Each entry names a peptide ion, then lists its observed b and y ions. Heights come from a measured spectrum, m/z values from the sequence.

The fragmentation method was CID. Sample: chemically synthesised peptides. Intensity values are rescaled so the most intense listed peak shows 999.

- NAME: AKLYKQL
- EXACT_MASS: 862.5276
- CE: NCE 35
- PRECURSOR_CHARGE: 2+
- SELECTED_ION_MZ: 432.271
#peak_mz | Int. | annotation
132.10 | 30 | y1
200.14 | 390 | b2
260.16 | 90 | y2
302.69 | 20 | b5²⁺
313.22 | 150 | b3
332.71 | 10 | y5²⁺
366.72 | 250 | b6²⁺
388.26 | 230 | y3
396.75 | 220 | y6²⁺
476.29 | 110 | b4
551.32 | 350 | y4
604.38 | 240 | b5
664.40 | 999 | y5
732.44 | 70 | b6
$$$$

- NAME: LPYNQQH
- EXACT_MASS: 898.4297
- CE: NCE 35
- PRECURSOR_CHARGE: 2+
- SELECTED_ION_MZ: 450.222
#peak_mz | Int. | annotation
156.08 | 50 | y1
211.14 | 40 | b2
345.15 | 80 | y5²⁺
374.21 | 20 | b3
393.68 | 999 | y6²⁺
412.19 | 10 | y3
526.24 | 70 | y4
616.31 | 10 | b5
689.30 | 180 | y5
744.37 | 50 | b6
786.35 | 70 | y6
$$$$

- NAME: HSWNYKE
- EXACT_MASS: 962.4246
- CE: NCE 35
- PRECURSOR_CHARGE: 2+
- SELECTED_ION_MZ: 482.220
#peak_mz | Int. | annotation
148.06 | 70 | y1
225.10 | 220 | b2
276.16 | 150 | y2
277.13 | 20 | y4²⁺
370.17 | 30 | y5²⁺
408.69 | 120 | b6²⁺
411.18 | 40 | b3
439.22 | 80 | y3
525.22 | 200 | b4
553.26 | 50 | y4
688.28 | 999 | b5
739.34 | 260 | y5
816.38 | 190 | b6
826.37 | 310 | y6
$$$$

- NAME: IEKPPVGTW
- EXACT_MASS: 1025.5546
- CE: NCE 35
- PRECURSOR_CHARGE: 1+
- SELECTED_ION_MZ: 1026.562
#peak_mz | Int. | annotation
559.29 | 50 | y5
656.34 | 999 | y6
664.40 | 40 | b6
721.42 | 40 | b7
784.44 | 180 | y7
822.47 | 70 | b8
$$$$

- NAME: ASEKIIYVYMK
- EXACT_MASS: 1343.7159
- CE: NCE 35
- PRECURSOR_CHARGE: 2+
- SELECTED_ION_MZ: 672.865
#peak_mz | Int. | annotation
278.15 | 90 | y2
288.12 | 40 | b3
403.23 | 20 | b7²⁺
416.21 | 110 | b4
441.22 | 270 | y3
452.76 | 40 | b8²⁺
529.30 | 579 | b5
534.29 | 10 | b9²⁺
540.29 | 180 | y4
593.83 | 140 | y9²⁺
637.35 | 210 | y10²⁺
642.38 | 370 | b6
703.35 | 490 | y5
805.45 | 130 | b7
816.43 | 989 | y6
904.51 | 300 | b8
929.52 | 999 | y7
1057.61 | 190 | y8
1067.58 | 240 | b9
1186.65 | 40 | y9
1198.62 | 170 | b10
$$$$

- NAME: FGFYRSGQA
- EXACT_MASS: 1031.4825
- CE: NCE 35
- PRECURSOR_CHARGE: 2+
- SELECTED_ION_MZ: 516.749
#peak_mz | Int. | annotation
205.10 | 185 | b2
218.11 | 37 | y2
259.64 | 74 | y5²⁺
275.14 | 37 | y3
341.17 | 74 | y6²⁺
352.17 | 296 | b3
362.17 | 259 | y4
379.68 | 74 | b6²⁺
414.70 | 777 | y7²⁺
443.21 | 370 | y8²⁺
472.22 | 962 | b8²⁺
671.33 | 629 | b5
681.33 | 999 | y6
758.36 | 148 | b6
815.38 | 148 | b7
828.40 | 481 | y7
885.42 | 407 | y8
$$$$

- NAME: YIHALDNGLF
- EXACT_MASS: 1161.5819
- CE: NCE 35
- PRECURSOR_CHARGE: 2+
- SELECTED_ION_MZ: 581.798
#peak_mz | Int. | annotation
166.09 | 110 | y1
277.15 | 30 | b2
279.17 | 50 | y2
336.19 | 30 | y3
357.18 | 10 | b6²⁺
414.21 | 50 | b3
442.72 | 180 | b8²⁺
443.72 | 10 | y8²⁺
450.23 | 50 | y4
485.25 | 809 | b4
499.26 | 999 | b9²⁺
500.27 | 360 | y9²⁺
565.26 | 110 | y5
598.33 | 100 | b5
678.35 | 20 | y6
713.36 | 130 | b6
749.38 | 20 | y7
827.40 | 70 | b7
884.43 | 400 | b8
886.44 | 50 | y8
997.51 | 989 | b9
999.53 | 20 | y9
$$$$

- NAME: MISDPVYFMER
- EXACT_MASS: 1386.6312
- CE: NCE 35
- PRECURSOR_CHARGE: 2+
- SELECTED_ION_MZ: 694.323
#peak_mz | Int. | annotation
245.13 | 182 | b2
304.16 | 45 | y2
332.16 | 68 | b3
373.17 | 23 | y5²⁺
435.20 | 114 | y3
447.19 | 295 | b4
471.23 | 114 | y7²⁺
528.74 | 68 | y8²⁺
544.24 | 45 | b5
572.26 | 91 | y9²⁺
582.27 | 204 | y4
628.80 | 91 | y10²⁺
643.31 | 204 | b6
745.33 | 204 | y5
806.38 | 136 | b7
844.40 | 91 | y6
941.45 | 772 | y7
953.44 | 91 | b8
1056.48 | 182 | y8
1084.48 | 45 | b9
1143.51 | 999 | y9
1213.53 | 114 | b10
1256.60 | 45 | y10
$$$$

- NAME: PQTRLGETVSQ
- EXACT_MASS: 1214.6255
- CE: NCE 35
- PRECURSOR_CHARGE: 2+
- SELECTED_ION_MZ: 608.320
#peak_mz | Int. | annotation
226.12 | 60 | b2
234.11 | 370 | y2
327.17 | 30 | b3
333.18 | 30 | y3
391.71 | 80 | b7²⁺
434.22 | 80 | y4
442.24 | 180 | b8²⁺
483.27 | 290 | b4
491.77 | 190 | b9²⁺
535.29 | 250 | b10²⁺
559.79 | 10 | y10²⁺
563.27 | 30 | y5
596.35 | 70 | b5
620.29 | 20 | y6
653.37 | 70 | b6
733.37 | 50 | y7
782.42 | 300 | b7
883.46 | 170 | b8
889.47 | 40 | y8
982.53 | 999 | b9
990.52 | 200 | y9
1069.56 | 340 | b10
1118.58 | 20 | y10
$$$$